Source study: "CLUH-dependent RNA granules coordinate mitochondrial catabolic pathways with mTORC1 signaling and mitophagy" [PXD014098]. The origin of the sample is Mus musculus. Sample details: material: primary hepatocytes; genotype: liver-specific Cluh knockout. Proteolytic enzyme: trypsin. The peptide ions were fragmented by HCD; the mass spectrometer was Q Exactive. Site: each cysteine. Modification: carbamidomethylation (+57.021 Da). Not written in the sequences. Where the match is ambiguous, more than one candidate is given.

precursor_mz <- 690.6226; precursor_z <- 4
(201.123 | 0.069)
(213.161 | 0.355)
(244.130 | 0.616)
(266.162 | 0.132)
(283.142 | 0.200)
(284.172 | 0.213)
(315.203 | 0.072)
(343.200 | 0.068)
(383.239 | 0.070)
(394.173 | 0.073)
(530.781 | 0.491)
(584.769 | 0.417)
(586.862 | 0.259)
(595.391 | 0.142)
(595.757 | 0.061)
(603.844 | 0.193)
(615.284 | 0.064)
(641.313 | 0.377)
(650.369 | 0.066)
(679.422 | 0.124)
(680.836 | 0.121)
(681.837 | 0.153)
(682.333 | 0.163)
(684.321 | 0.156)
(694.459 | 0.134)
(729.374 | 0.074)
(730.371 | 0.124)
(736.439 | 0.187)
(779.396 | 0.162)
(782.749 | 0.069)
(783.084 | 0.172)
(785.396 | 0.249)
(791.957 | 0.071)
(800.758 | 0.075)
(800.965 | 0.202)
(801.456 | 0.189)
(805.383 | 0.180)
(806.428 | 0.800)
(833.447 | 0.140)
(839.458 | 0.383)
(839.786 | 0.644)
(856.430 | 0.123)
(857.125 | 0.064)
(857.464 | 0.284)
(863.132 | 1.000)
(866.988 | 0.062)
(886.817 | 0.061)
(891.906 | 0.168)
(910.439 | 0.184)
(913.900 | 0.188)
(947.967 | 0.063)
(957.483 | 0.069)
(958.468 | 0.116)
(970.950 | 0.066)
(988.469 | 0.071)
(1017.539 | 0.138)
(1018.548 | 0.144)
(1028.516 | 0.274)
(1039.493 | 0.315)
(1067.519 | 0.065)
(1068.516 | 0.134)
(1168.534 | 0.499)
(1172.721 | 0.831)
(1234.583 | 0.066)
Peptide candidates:
#1 TAAVASRGAGDAMENGKPGPVQVVLVHK: confident, 99%
Modified residues: none; Chemical formula: C118H199N37O37S; Monoisotopic mass: 2758.4548 Da; Precursor mass error: +2.3 ppm; Bond coverage: 15 of 27; Source protein: Atlastin-3 (Atl3, Q91YH5); Protein positions: 7-34; Organism: Mus musculus; Neutral mass: 2758.461 Da; Residues whose order the peaks leave open: S6-D11, G16-K17, P18-Q22, V24-L25, H27-K28
Ion assignments: 284.172 (y2); 383.239 (y3); 595.391 (y5); 694.459 (y6); 1172.721 (y11); 586.862 (y11++); 679.422 (y13++); 736.439 (y14++); 800.965 (y15++); 782.749 (y23+++); 806.428 (y24+++); 839.458 (y25+++); 863.132 (y26+++); 886.817 (y27+++); 244.130 (b3); 343.200 (b4); 957.483 (b11); 1028.516 (b12); 266.162 (y2-H2O); 791.957 (y15-H2O++); 857.464 (y16-H2O++); 315.203 (a4); 213.161 (internal-VL); 783.084 (y23+++ 13C); 839.786 (y25+++ 13C)